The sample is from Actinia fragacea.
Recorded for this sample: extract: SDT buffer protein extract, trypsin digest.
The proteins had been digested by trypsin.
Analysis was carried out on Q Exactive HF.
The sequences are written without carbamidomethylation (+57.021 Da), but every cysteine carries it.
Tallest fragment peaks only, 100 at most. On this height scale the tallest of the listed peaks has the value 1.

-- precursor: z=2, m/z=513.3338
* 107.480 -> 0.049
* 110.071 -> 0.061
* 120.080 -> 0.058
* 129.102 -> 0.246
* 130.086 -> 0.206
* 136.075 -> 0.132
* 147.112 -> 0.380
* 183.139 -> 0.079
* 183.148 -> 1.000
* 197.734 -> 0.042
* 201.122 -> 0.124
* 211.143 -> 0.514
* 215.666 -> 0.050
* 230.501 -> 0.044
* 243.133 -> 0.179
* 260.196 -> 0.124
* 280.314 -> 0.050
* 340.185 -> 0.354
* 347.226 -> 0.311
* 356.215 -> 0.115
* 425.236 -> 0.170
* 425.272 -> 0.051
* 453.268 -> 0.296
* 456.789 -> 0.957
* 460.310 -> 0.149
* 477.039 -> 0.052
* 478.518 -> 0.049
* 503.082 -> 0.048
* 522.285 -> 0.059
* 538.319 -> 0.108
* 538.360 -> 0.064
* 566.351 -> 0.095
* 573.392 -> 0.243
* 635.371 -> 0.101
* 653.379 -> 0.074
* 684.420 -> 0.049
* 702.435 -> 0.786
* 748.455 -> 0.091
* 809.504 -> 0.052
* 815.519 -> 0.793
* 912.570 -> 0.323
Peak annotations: none
Possible peptides: no peptide assigned
Neutral mass: 1024.653 Da